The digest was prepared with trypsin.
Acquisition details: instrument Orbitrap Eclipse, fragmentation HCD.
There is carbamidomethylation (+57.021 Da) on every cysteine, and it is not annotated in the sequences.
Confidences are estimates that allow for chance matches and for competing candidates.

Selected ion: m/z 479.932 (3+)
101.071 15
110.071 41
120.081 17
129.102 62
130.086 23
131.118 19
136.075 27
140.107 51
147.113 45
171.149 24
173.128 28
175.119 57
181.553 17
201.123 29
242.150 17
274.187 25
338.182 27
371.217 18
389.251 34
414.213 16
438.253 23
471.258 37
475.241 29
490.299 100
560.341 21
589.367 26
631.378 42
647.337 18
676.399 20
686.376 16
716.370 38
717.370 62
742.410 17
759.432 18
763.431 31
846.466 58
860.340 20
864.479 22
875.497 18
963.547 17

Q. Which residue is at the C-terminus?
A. That is arginine (R).

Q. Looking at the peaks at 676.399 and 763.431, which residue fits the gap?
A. Observed 87.032, residue mass 87.032, matched to serine (S).

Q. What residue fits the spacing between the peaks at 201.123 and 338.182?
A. That is a gap of 137.059, so it matches histidine (H) (residue mass 137.059).

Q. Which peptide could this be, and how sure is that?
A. VTHHVTSSVTTLR, probability 99%

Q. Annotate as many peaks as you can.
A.
- immonium H, 110.07
- a2+, 173.13
- y1+, 175.12
- b2+, 201.12
- b3+, 338.18
- y3+, 389.25
- b4+, 475.24
- y4+, 490.30
- y5+, 589.37
- y6+, 676.40
- y7+, 763.43
- y8-H2O+, 846.47
- y8+, 864.48
- y9+, 963.55

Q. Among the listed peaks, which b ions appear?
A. b2, b3 and b4.

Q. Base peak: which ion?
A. That's y4+ at m/z 490.299, in other words the last 4 residues (TTLR), charge 1+.

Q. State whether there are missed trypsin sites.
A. Missed cleavages: none.

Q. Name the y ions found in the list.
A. y1, y3, y4, y5, y6, y7, y8 and y9.